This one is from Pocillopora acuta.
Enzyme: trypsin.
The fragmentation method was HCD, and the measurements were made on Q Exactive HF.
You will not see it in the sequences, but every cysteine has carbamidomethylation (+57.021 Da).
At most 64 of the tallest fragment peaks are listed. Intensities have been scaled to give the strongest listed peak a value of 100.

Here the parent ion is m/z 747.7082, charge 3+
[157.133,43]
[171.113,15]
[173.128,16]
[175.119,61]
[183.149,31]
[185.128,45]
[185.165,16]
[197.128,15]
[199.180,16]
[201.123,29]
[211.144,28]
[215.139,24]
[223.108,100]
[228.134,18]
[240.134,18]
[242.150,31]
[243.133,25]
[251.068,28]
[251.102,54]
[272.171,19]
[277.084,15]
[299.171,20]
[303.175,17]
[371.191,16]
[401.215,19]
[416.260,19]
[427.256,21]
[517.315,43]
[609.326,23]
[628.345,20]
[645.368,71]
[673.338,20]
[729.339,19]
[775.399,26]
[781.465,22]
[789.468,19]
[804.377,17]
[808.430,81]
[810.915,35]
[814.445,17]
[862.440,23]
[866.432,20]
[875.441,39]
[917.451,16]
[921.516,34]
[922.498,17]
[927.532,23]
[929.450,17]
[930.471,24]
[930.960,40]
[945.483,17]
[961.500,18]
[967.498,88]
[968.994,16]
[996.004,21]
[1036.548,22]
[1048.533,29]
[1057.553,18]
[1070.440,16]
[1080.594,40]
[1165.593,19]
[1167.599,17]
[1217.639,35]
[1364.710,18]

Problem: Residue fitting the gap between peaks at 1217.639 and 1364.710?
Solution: The gap equals 147.071 and corresponds to phenylalanine (F), which has a residue mass of 147.068.

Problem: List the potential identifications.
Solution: SYLQEAGQFHLGEFVNVFR
P(correct): 0.99

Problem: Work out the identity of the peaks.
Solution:
175.119 → y1
967.498 → y8
1217.639 → y10
609.326 → y10^2+
1364.710 → y11
775.399 → y13^2+
810.915 → y14^2+
875.441 → y15^2+
996.004 → y17^2+
251.102 → b2
804.377 → b14^2+
866.432 → y15-H2O^2+
930.471 → y16-H2O^2+
930.960 → y16-NH3^2+
223.108 → a2
371.191 → internal LQE

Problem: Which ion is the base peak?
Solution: m/z 223.108 is due to a2, that is, the first 2 residues (SY), charge 1+, minus CO.